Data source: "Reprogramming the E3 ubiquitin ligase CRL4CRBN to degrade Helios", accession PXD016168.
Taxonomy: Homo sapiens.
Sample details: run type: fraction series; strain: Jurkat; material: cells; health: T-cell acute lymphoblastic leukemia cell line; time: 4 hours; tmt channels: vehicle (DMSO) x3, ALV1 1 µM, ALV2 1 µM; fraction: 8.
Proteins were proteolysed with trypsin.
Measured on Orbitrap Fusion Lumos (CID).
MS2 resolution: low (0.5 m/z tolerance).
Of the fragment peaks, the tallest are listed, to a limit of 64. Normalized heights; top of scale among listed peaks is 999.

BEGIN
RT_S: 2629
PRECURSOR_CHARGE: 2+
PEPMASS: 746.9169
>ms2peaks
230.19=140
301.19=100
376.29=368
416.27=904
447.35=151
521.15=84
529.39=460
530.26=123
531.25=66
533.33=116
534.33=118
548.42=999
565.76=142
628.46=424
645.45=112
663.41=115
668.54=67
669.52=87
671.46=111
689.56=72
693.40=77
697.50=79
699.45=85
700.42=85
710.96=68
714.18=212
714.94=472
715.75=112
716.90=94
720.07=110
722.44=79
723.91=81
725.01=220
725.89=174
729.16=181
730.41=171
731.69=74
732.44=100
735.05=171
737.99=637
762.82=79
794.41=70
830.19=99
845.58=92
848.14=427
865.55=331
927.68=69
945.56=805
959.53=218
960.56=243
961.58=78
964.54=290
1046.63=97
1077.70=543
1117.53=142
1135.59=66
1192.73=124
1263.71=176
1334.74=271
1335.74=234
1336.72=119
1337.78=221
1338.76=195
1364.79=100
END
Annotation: 301.19 = b1+, 376.29 = y1+, 416.27 = b2+, 447.35 = y2+, 529.39 = b3+, 530.26 = b3+ isotope, 548.42 = y3+, 628.46 = b4+, 645.45 = y4-H2O+, 663.41 = y4+, 732.44 = y5-H2O+, 737.99 = prec-H2O++, 865.55 = y6+, 927.68 = b7-H2O+, 945.56 = b7+, 964.54 = y7+, 1046.63 = b8+, 1077.70 = y8+, 1117.53 = b9+, 1192.73 = y9+
Candidate: [+229.1629]-ADIVDSDTAK[+229.1629] (0.99)
Modified residues: a TMT 6/10/11-plex tag on the N-terminus and a TMT 6/10/11-plex tag on K10 | Chemical formula: C58[13C]8H111N13[15N]2O23 | Calculated mass: 1491.8186 Da | Precursor error: +0.4 ppm | Species: Homo sapiens | Residues the ladder does not order: D5-S6